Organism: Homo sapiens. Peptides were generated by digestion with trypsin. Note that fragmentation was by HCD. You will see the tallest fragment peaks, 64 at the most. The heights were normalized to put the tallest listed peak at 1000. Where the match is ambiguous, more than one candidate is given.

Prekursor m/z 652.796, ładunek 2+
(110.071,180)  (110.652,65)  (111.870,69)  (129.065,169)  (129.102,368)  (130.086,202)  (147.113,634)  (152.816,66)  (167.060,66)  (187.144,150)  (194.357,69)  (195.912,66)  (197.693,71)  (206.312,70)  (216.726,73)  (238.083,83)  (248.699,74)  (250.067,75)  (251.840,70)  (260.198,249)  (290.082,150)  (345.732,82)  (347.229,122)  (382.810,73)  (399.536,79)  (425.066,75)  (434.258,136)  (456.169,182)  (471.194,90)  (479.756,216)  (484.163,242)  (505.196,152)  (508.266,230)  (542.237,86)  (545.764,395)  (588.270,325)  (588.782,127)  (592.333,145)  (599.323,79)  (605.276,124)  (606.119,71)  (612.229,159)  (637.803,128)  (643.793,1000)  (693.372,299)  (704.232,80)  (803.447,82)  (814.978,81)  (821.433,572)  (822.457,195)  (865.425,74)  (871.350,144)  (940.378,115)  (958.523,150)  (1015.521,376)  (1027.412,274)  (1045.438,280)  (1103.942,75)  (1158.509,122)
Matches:
1. (ac)-SC(cam)GHQTSASSLK (prob. 0.99)
Mods: acetylation on the N-terminus and carbamidomethylation on C2
Molecular formula: C51H85N17O21S
Calculated mass: 1303.5827 Da
Intensity explained: 59%
Protein match: Ras-related GTP-binding protein C (RRAGC, Q9HB90)
Position in protein: 376-387
Taxon: Homo sapiens
Precursor neutral mass: 1303.577 Da
Order not fixed by the main ion series: S7-A8
Marked peaks: 147.113 (y1); 260.198 (y2); 347.229 (y3); 434.258 (y4); 592.333 (y6); 693.372 (y7); 821.433 (y8); 479.756 (y9^2); 1015.521 (y10); 508.266 (y10^2); 588.270 (y11^2); 290.082 (b2); 484.163 (b4); 612.229 (b5); 871.350 (b8); 129.102 (y1-H2O); 130.086 (y1-NH3); 1158.509 (y11-NH3); 456.169 (a4); 643.793 (p-H2O^2); 110.071 (Imm-H)